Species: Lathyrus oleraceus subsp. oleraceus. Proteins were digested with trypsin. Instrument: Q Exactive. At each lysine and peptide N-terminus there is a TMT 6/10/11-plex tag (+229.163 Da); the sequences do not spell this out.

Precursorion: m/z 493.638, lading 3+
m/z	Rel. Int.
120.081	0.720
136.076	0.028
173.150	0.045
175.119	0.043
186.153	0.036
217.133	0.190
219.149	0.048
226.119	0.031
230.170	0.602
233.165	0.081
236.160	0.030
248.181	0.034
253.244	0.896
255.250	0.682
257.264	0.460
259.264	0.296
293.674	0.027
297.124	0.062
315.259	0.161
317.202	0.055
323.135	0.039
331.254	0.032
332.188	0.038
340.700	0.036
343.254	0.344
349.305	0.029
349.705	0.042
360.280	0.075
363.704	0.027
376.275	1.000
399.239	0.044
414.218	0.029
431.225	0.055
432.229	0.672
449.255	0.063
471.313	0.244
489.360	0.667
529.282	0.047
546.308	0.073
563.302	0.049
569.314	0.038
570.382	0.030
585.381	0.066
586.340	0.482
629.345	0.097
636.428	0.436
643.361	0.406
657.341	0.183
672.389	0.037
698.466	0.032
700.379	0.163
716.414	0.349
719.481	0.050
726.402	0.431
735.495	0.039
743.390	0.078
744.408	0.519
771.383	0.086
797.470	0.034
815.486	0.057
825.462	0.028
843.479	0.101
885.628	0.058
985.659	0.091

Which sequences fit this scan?
LQDGTVFLK
Probability correct: 99%
Alternative assignments: n/a

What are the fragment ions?
immonium F: 120.081
whole tag: 230.170
a(1)+: 315.259
b(1)+: 343.254
y(1)+: 376.275
b(2)+: 471.313
y(2)+: 489.360
b(3)-NH3+: 569.314
b(3)+: 586.340
y(3)+: 636.428
b(4)+: 643.361
a(5)+: 716.414
b(5)-H2O+: 726.402
y(4)+: 735.495
b(5)+: 744.408
a(6)+: 815.486
b(6)-H2O+: 825.462
b(6)+: 843.479

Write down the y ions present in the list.
y1, y2, y3 and y4.

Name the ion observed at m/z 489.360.
m/z 489.360 corresponds to y(2)+, i.e. the last 2 residues (LK), charge 1+.

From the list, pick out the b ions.
b1, b2, b3, b4, b5 and b6.